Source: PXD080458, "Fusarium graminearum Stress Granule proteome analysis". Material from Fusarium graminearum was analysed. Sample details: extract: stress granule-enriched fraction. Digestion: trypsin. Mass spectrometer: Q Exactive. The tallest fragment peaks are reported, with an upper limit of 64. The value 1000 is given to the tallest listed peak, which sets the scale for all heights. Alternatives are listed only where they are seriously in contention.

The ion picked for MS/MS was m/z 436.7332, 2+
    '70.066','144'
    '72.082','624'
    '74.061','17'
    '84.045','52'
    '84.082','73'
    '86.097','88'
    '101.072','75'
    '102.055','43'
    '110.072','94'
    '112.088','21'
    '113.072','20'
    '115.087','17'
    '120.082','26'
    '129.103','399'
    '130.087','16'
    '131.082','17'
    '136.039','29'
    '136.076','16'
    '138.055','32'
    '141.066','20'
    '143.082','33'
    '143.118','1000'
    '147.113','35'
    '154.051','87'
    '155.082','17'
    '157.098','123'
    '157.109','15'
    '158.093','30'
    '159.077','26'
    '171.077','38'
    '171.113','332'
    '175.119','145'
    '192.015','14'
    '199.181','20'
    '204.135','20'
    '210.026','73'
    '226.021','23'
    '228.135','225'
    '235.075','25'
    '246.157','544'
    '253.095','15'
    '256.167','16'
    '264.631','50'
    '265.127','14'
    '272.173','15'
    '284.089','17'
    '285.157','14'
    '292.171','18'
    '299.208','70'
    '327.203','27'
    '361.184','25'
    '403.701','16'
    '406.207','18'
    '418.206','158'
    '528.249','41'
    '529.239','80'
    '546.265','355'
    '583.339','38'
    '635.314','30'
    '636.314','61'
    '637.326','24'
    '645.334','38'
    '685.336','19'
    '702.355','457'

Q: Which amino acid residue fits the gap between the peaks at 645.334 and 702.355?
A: Difference 57.021, in line with glycine (G) (residue mass 57.021).

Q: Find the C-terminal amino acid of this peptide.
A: R, that is, arginine.

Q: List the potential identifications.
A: AVGVQGDAR [0.99]

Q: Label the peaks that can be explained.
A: 175.119 y1, 246.157 y2, 361.184 y3, 418.206 y4, 546.265 y5, 645.334 y6, 702.355 y7, 171.113 b2, 228.135 b3, 327.203 b4, 157.109 y1-H2O, 158.093 y1-NH3, 528.249 y5-H2O, 529.239 y5-NH3, 264.631 y5-H2O++, 143.118 a2, 299.208 a4, 129.103 int(VG-CO), 157.098 int(VG), 256.167 int(VGV), 285.157 int(GVQ), 72.082 imm. V, 84.045 imm. Q-NH3, 101.072 imm. Q, 112.088 imm. R-NH3